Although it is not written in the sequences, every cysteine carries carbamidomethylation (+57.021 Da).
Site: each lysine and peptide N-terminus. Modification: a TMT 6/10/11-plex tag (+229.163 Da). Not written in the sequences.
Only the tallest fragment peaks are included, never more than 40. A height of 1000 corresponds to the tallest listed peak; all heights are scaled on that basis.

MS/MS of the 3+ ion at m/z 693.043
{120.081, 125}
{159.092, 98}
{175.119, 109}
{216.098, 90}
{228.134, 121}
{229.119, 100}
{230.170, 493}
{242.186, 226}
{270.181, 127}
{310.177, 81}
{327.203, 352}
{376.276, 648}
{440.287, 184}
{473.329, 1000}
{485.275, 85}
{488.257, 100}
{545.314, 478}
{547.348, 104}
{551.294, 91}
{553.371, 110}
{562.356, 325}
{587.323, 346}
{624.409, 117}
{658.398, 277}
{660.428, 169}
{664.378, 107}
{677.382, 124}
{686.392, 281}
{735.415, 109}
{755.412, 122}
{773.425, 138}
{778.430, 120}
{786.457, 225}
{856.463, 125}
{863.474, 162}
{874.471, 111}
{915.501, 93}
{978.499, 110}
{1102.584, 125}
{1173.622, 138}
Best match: LSDLQEALDQALNYVR
Assignment confidence: 0.99
Modifications: only the fixed ones
Formula: C88[13C]4H150N23[15N]O30
Explained intensity: 28%
Protein's organism: Homo sapiens
Order taken from the database: L1-D3, A7-L8, N13-V15
Peak annotations:
mz,ion
175.119,y1
230.170,whole tag
545.314,b3
551.294,y4
658.398,b4
664.378,y5
735.415,y6
786.457,b5
863.474,y7
915.501,b6
978.499,y8

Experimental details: The analysed material came from Homo sapiens. Experimental condition: material: lung tissue; clinical group: never-smoker lung adenocarcinoma without EGFR or ALK alteration; extract: tryptic peptides, high-pH reversed-phase fraction, global proteome; fraction: 17. The protease used was trypsin. Data were collected with HCD fragmentation on Q Exactive.